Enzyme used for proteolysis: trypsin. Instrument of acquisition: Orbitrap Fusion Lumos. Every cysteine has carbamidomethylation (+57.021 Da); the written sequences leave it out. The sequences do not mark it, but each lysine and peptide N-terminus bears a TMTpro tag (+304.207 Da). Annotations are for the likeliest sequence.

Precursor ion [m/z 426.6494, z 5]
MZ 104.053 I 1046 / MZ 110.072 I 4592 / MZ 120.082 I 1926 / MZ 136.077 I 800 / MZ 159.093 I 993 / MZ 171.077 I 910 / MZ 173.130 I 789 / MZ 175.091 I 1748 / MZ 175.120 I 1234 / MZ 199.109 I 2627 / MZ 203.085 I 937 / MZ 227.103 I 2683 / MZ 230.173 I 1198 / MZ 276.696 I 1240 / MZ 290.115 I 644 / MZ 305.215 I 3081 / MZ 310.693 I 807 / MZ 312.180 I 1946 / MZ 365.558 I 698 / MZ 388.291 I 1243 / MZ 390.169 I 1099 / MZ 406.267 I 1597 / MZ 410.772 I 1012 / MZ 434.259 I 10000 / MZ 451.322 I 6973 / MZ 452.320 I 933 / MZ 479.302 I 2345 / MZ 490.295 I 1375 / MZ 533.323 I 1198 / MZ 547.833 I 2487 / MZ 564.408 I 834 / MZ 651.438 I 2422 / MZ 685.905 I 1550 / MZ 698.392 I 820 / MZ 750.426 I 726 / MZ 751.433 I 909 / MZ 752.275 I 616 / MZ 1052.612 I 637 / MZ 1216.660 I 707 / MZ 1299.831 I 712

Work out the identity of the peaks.
175.120: y(1) +R
410.772: y(4)^2 +VNK
479.302: y(5)^2 +H
547.833: y(6)^2 +H
365.558: y(6)^3
685.905: y(8)^2 +YL
750.426: y(9)^2 +E
434.259: b(1) +E
533.323: b(2) +V
406.267: a(1)
199.109: PE-CO internal
227.103: PE internal
390.169: PEY internal
110.072: imm(H)
136.077: imm(Y)
305.215: cleaved tag

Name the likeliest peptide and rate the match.
EVPEYLHHVNKR (almost certain, 99%)

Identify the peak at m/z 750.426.
Peak m/z 750.426 -> y(9)^2: the last 9 residues (EYLHHVNKR), charge 2+.

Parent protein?
Cullin-4B (Cul4b, A2A432), residues 466 to 477.

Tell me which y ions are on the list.
y1, y4, y5, y6, y8 and y9.